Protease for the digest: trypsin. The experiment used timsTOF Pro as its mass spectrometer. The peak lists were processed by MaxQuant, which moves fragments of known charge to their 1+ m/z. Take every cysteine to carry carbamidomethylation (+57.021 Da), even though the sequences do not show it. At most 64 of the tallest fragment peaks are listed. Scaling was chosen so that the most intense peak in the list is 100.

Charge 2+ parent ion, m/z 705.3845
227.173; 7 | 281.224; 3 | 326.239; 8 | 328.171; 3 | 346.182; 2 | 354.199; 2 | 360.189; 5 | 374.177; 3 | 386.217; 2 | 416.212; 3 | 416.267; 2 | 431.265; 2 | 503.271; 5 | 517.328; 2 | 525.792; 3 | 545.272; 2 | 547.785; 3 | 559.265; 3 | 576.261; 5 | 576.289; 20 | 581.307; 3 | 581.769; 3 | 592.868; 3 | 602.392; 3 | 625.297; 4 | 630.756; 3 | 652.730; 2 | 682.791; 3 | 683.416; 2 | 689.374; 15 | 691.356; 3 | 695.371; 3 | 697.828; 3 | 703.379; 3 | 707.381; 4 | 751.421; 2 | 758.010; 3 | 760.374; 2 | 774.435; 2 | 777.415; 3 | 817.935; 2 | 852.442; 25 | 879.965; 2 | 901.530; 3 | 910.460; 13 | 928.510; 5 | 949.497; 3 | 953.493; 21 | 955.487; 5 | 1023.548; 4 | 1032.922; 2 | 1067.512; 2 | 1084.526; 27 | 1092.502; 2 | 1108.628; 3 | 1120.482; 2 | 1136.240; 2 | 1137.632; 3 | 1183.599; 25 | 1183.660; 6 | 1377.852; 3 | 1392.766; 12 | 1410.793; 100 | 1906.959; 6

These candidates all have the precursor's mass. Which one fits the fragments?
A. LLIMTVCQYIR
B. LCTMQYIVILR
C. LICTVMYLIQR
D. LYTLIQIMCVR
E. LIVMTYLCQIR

(E)
Counting the matched b and y ions gives 2 for A, 0 for B, 4 for C, 0 for D and 9 for E.

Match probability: 99%
Annotated peaks: 1084.526 = y8 | 1183.599 = y9 | 852.442 = y6 | 953.493 = y7 | 576.289 = y4 | 689.374 = y5 | 326.239 = b3 | 227.173 = b2 | 559.265 = y4-NH3 | 703.379 = b6-H2O | 1067.512 = y8-NH3 | 416.267 = y3